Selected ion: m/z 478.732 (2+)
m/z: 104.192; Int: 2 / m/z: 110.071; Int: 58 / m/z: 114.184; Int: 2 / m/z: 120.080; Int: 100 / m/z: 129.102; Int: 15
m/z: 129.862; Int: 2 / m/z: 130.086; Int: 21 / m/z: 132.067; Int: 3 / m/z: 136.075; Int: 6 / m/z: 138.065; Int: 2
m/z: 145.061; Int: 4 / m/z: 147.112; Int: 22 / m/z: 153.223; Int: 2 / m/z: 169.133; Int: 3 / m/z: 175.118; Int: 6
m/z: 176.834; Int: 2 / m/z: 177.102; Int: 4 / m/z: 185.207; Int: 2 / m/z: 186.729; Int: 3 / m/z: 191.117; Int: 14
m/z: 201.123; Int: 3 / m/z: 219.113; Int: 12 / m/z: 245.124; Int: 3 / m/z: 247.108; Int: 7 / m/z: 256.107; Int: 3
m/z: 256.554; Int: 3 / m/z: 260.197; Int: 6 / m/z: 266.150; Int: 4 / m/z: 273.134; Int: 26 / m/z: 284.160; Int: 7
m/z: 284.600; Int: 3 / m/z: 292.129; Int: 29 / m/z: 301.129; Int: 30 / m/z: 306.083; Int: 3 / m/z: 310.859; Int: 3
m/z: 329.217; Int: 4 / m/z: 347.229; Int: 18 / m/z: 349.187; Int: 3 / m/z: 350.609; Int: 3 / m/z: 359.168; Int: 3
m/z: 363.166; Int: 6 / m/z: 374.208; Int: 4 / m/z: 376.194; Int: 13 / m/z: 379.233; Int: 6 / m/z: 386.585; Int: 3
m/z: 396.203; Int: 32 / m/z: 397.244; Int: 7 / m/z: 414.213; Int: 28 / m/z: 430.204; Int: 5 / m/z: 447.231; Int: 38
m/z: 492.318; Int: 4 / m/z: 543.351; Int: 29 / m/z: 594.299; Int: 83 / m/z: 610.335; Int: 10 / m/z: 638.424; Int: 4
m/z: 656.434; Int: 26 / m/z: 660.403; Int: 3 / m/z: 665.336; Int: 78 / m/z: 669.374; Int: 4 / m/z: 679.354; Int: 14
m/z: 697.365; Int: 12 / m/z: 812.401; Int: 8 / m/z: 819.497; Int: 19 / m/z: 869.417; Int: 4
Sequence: SGFAFANSR - 99%
PTMs: none
Molecular formula: C42H61N13O13
Theoretical neutral mass: 955.4512 Da
Backbone bonds with an ion: 6 of 8
Taxon: Flavobacterium johnsoniae
Measured neutral mass: 955.449 Da
Stretches of unproven order: S1-G2, N7-S8
Matched peaks:
ion	m/z
imm. F	120.080
b2	145.061
y1	175.118
int FA-CO	191.117
int FA	219.113
y2-NH3	245.124
b3	292.129
y3-NH3	359.168
b4	363.166
y3	376.194
y4-NH3	430.204
y4	447.231
y5	594.299
y6	665.336
y7	812.401
Apparently also in the isolation window: HYLPVSIK [z=2] - y1 147.112, y2 260.197, b2 301.129, y3 347.229, b3 414.213, y5 543.351, b5 610.335, y6 656.434, b6 697.365, y7 819.497

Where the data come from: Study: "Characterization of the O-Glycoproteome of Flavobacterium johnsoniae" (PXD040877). Sampled organism(s): Flavobacterium johnsoniae UW101. Experimental condition: strain: UW101; extract: SDS-PAGE gel bands, trypsin digest. The proteins were cleaved with trypsin. Acquisition was done on Orbitrap Fusion Lumos.